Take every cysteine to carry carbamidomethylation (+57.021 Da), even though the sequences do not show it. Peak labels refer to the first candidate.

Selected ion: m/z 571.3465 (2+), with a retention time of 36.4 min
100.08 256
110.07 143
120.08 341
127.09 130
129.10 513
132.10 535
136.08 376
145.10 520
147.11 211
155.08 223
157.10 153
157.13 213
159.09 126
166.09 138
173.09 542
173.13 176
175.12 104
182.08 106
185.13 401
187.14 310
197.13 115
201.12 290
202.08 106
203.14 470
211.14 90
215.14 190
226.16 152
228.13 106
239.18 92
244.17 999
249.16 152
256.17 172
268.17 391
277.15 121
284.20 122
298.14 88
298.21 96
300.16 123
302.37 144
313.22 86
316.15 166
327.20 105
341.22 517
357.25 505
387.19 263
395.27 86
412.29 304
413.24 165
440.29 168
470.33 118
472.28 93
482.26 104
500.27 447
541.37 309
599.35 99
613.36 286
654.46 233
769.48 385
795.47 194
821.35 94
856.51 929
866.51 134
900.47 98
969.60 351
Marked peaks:
| m/z | ion |
|---|---|
| 129.10 | y1-H2O |
| 145.10 | a2 |
| 147.11 | y1 |
| 155.08 | b2-H2O |
| 173.09 | b2 |
| 226.16 | y2-H2O |
| 244.17 | y2 |
| 268.17 | b3-H2O |
| 298.14 | internal-LSD-H2O |
| 298.21 | internal-IAI |
| 300.16 | internal-DIA |
| 316.15 | internal-LSD |
| 357.25 | y3 |
| 387.19 | internal-SDIA |
| 395.27 | internal-AILP |
| 413.24 | internal-DIAI |
| 470.33 | y4 |
| 541.37 | y5 |
| 654.46 | y6 |
| 769.48 | y7 |
| 856.51 | y8 |
| 969.60 | y9 |
Proposed peptide: ATLSDIAILPK (confident)
Elemental formula: C52H92N12O16 | Error: +2.6 ppm | Intensity explained: 47% | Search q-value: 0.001 | Stretches of unproven order: A1-T2

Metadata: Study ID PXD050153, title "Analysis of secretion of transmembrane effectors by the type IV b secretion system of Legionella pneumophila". The sample analysed here came from Legionella pneumophila. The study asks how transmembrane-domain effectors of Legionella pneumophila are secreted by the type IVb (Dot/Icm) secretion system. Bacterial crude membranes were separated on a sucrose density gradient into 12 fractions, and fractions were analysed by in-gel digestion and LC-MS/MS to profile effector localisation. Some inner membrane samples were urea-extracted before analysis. enzyme=trypsin. Spectra were recorded on Q Exactive using HCD fragmentation.